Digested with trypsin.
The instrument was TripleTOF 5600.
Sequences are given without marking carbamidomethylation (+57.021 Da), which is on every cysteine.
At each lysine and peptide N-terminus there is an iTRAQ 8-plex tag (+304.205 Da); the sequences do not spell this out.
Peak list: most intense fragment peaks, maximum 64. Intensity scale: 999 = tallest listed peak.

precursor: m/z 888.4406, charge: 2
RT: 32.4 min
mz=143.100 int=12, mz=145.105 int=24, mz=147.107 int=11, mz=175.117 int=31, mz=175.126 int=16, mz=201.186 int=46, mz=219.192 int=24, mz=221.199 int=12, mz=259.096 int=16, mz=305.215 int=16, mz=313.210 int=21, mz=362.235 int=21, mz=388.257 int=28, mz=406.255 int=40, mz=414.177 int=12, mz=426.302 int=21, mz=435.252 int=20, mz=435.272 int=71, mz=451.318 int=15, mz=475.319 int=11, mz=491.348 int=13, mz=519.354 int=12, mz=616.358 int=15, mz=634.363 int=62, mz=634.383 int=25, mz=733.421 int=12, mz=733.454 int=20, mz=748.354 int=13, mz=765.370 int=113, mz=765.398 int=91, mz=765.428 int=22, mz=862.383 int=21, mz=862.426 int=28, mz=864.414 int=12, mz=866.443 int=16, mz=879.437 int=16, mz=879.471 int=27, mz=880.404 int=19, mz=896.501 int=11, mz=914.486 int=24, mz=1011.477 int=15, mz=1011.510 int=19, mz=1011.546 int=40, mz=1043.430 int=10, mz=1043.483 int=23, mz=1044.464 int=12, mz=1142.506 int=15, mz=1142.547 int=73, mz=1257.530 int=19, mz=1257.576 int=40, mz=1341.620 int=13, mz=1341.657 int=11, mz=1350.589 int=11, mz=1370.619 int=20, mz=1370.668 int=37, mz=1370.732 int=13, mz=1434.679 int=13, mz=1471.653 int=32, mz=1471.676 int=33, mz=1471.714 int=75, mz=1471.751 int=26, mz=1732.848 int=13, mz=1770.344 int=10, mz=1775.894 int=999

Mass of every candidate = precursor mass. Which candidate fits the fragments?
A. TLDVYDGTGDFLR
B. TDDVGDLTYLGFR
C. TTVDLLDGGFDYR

A, that is, TLDVYDGTGDFLR. Matched b and y ions per candidate: 15 for A, 4 for B and 3 for C.

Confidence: 99%
Peak identities:
175.117 → y1
305.215 → cleaved tag
406.255 → b1
435.272 → y3
491.348 → a2
519.354 → b2
616.358 → b3-H2O
634.363 → b3
733.454 → b4
748.354 → y7-NH3
765.398 → y7
862.426 → y8-H2O
879.471 → p-H2O^2
880.404 → y8
896.501 → b5
1011.546 → b6
1043.483 → y9
1142.547 → y10
1257.576 → y11
1341.657 → b10
1370.668 → y12
1775.894 → p